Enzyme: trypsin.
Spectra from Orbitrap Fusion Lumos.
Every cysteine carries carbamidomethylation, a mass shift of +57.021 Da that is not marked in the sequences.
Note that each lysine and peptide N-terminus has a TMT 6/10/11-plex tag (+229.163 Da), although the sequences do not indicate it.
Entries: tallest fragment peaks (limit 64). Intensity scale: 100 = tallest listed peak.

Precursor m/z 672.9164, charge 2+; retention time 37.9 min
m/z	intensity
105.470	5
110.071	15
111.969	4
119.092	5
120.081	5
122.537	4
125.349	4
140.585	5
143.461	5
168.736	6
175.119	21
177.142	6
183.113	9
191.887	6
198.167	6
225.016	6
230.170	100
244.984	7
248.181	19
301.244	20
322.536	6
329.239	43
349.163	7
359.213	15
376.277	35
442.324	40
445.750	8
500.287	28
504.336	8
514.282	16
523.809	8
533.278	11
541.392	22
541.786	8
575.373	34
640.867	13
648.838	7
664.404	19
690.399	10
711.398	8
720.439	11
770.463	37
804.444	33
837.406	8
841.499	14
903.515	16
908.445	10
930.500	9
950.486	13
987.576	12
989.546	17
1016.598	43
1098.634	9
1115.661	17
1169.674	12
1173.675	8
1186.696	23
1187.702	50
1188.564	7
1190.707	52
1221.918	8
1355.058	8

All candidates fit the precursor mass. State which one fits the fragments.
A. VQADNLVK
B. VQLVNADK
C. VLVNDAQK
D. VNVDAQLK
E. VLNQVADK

C.

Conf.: confident, 99%
Fragment ions: 230.170 intact tag, 301.244 a1, 329.239 b1, 376.277 y1, 442.324 b2, 500.287 y7-NH3²⁺, 504.336 y2, 541.392 b3, 575.373 y3, 664.404 p-NH3²⁺, 690.399 y4, 770.463 b5, 804.444 y5, 841.499 b6, 903.515 y6, 1016.598 y7